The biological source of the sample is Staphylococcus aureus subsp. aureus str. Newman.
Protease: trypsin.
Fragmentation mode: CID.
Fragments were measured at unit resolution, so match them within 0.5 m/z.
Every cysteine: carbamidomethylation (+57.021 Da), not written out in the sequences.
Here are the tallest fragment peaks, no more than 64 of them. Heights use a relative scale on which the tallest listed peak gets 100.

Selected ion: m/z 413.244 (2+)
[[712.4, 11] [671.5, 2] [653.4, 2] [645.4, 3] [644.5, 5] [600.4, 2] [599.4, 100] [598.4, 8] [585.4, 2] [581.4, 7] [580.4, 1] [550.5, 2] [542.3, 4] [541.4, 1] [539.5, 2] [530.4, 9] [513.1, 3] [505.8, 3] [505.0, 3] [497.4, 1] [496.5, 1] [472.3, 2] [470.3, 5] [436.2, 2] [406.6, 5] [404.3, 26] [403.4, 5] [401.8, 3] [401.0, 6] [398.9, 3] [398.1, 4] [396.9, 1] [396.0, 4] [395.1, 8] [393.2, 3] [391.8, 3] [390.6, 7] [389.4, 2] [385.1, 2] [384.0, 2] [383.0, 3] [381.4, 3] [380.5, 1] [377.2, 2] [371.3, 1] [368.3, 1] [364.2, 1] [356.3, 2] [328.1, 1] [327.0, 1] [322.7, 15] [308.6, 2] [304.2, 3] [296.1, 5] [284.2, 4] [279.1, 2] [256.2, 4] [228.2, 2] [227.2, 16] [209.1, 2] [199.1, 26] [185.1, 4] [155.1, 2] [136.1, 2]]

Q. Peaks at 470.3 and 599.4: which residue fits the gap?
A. The spacing of 129.1 matches glutamate (E), whose residue mass is 129.0.

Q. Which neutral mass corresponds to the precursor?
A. The m/z less the proton mass (1.00728), all multiplied by 2, is 824.473 Da.

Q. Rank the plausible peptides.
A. IIESVEK(+8), probability 0.99

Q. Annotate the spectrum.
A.
199.1 → a2
227.2 → b2
284.2 → y2
356.3 → b3
404.3 → precursor-H2O^2
470.3 → y4
542.3 → b5
581.4 → y5-H2O
599.4 → y5
600.4 → y5 M+1
712.4 → y6

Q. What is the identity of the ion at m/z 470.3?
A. Identity of m/z 470.3: y4 - the last 4 residues (SVEK), charge 1+.

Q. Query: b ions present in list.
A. b2, b3 and b5.

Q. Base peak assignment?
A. The peak at m/z 599.4 belongs to y5, i.e. the last 5 residues (ESVEK), charge 1+.

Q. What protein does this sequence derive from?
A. GTP cyclohydrolase FolE2 (folE2, A6QEL9), residues 88 to 94.